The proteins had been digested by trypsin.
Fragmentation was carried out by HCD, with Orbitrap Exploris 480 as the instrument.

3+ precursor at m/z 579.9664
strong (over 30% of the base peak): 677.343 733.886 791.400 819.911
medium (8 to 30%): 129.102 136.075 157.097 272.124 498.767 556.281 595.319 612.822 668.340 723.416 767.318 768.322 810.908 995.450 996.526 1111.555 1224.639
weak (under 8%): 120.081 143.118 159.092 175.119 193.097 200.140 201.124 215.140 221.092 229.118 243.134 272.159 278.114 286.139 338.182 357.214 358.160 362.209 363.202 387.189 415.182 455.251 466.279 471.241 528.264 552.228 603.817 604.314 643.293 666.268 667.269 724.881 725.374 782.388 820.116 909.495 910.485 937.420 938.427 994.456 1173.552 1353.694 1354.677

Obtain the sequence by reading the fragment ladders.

The precursor is at m/z 579.9664, its charge is 3+, and its neutral mass is 1736.877 Da.

y series | from C-terminus | start H2O + H+ (19.018):
y1 175.119: +156.101 = R
y2 338.182: +163.063 = Y
y3 466.279: +128.097 = K
y4 595.319: +129.040 = E
y5 723.416: +128.097 = K
y6 909.495: +186.079 = W
y7 996.526: +87.031 = S
y8 1111.555: +115.029 = D
y9 1224.639: +113.084 = L/I
Gap from the last y ion to MH+: 513.25 = residues not identified by this step

From the N-terminus, the b series, with one proton (1.007) as its origin:
b ion 157.097: +156.090 = a gap, perhaps R, or G + V
b ion 272.124: +115.027 = D

b 272.124 plus y 1224.639 differs from the neutral mass plus two protons by 242.13 = a gap, perhaps E + L/I, or K + N

Putting the steps together: <156.090>D<242.13>LDSWKEKYR. This is not a full sequence. L = Leu or Ile.

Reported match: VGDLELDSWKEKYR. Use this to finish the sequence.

- VG: calculated 156.090, observed 156.090
- LE: calculated 242.127, observed 242.13
Peptide mass: 1736.873 Da (calculated).

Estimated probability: 0.99
What each peak is: 175.12: y1+ | 338.18: y2+ | 466.28: y3+ | 595.32: y4+ | 723.42: y5+ | 362.21: y5++ | 909.50: y6+ | 455.25: y6++ | 996.53: y7+ | 498.77: y7++ | 1111.56: y8+ | 556.28: y8++ | 1224.64: y9+ | 612.82: y9++ | 677.34: y10++ | 733.89: y11++ | 791.40: y12++ | 819.91: y13++ | 157.10: b2+ | 272.12: b3+ | 782.39: b13++ | 603.82: y9-H2O++ | 604.31: y9-NH3++ | 668.34: y10-H2O++ | 724.88: y11-H2O++ | 725.37: y11-NH3++ | 810.91: y13-H2O++ | 129.10: a2+ | 201.12: DL-CO internal | 215.14: LE-CO internal | 229.12: DL internal | 243.13: LE internal | 286.14: GDL internal | 358.16: DLE internal | 415.18: GDLE internal | 471.24: DLEL internal | 136.08: imm Y | 159.09: imm W
Likely co-fragmented peptide: YGGITNMMDR, charge 2, m/z 579.26; its peaks: 221.09: b2+ | 278.11: b3+ | 552.23: y4+ | 666.27: y5+ | 767.32: y6+ | 937.42: y8+